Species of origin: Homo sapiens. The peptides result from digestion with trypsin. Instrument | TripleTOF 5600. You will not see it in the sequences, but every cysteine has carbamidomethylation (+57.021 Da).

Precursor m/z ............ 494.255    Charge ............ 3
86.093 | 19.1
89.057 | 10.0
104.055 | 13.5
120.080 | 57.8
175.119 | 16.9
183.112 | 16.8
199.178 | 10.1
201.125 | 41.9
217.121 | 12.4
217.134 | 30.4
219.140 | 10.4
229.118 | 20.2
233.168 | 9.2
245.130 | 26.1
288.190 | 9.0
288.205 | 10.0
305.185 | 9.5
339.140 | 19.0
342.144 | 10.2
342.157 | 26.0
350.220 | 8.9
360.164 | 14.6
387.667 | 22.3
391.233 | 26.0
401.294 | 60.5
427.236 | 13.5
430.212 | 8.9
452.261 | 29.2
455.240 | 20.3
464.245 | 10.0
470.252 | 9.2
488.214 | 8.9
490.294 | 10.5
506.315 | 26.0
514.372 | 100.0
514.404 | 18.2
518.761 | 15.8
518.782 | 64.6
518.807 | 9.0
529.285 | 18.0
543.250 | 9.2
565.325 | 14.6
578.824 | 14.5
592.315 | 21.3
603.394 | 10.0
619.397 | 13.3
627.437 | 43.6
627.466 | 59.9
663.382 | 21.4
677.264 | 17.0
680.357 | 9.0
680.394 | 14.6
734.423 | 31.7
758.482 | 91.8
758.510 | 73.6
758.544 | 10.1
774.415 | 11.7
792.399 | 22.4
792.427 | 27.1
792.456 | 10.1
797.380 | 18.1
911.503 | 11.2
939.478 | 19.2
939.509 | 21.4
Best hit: (-17.03)-QSVFPFESGKPFK - 99%
Mods: cyclisation to pyroglutamate on the N-terminus
Molecular formula: C72H101N15O19
Calculated monoisotopic mass: 1479.7398 Da
Intensity explained: 18%
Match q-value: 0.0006
Protein: Galectin-3 (LGALS3, P17931)
Taxon: Homo sapiens
Precursor neutral mass: 1479.743 Da
Residues whose order the peaks leave open: Q1-V3, S8-K10, P11-K13
Explained peaks:
86.093 | 19.1 none
89.057 | 10.0 none
104.055 | 13.5 none
120.080 | 57.8 F immonium
175.119 | 16.9 none
183.112 | 16.8 none
199.178 | 10.1 none
201.125 | 41.9 none
217.121 | 12.4 none
217.134 | 30.4 none
219.140 | 10.4 none
229.118 | 20.2 none
233.168 | 9.2 none
245.130 | 26.1 none
288.190 | 9.0 none
288.205 | 10.0 none
305.185 | 9.5 none
339.140 | 19.0 none
342.144 | 10.2 none
342.157 | 26.0 none
350.220 | 8.9 none
360.164 | 14.6 none
387.667 | 22.3 none
391.233 | 26.0 y3
401.294 | 60.5 none
427.236 | 13.5 none
430.212 | 8.9 none
452.261 | 29.2 none
455.240 | 20.3 none
464.245 | 10.0 none
470.252 | 9.2 y8(2+)
488.214 | 8.9 none
490.294 | 10.5 none
506.315 | 26.0 none
514.372 | 100.0 none
514.404 | 18.2 none
518.761 | 15.8 none
518.782 | 64.6 y9(2+)
518.807 | 9.0 none
529.285 | 18.0 none
543.250 | 9.2 none
565.325 | 14.6 none
578.824 | 14.5 none
592.315 | 21.3 y10(2+)
603.394 | 10.0 none
619.397 | 13.3 none
627.437 | 43.6 none
627.466 | 59.9 none
663.382 | 21.4 y6
677.264 | 17.0 none
680.357 | 9.0 none
680.394 | 14.6 none
734.423 | 31.7 none
758.482 | 91.8 none
758.510 | 73.6 none
758.544 | 10.1 none
774.415 | 11.7 y7-H2O
792.399 | 22.4 none
792.427 | 27.1 y7
792.456 | 10.1 none
797.380 | 18.1 none
911.503 | 11.2 none
939.478 | 19.2 none
939.509 | 21.4 y8